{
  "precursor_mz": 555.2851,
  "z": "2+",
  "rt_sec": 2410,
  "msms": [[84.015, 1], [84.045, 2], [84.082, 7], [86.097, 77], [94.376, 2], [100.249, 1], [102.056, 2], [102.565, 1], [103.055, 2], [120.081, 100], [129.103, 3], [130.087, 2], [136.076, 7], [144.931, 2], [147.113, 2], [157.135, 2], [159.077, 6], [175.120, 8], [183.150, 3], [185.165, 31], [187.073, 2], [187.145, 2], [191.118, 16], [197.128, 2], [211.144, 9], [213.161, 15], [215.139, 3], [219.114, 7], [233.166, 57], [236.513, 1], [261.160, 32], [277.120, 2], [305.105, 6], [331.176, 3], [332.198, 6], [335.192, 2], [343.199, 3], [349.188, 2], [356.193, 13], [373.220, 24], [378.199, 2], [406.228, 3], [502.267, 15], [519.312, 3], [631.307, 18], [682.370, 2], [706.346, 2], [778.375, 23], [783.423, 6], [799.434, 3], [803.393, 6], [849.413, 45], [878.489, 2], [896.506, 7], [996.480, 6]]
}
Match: LFAFEEPTR 99%
Mods: none
Molecular formula: C52H76N12O15
Calculated mass: 1108.5553 Da
Backbone bonds with an ion: 7 of 8
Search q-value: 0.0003
Protein: DUF410 domain protein (SMACR_07550, A0A8S8ZUD2)
Species: Sordaria macrospora
Neutral mass: 1108.556 Da
Peak identities:
| m/z | ion |
|---|---|
| 175.120 | y1 +R |
| 373.220 | y3 +PT |
| 502.267 | y4 +E |
| 631.307 | y5 +E |
| 778.375 | y6 +F |
| 849.413 | y7 +A |
| 996.480 | y8 +F |
| 261.160 | b2 +LF |
| 332.198 | b3 +A |
| 356.193 | y3-NH3 |
| 233.166 | a2 |
| 191.118 | internal FA-CO |
| 219.114 | internal FA |
| 277.120 | internal FE |
| 84.045 | imm(E-H2O) |
| 86.097 | imm(L/I) |
| 102.056 | imm(E) |
| 120.081 | imm(F) |

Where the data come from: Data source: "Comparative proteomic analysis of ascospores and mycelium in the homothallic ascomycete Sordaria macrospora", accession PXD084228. The sample was sourced from Sordaria macrospora. Conditions of this sample: genotype: wild type; medium: SWG medium. The peptides result from digestion with trypsin. Note that the data were acquired on Q Exactive HF with HCD fragmentation.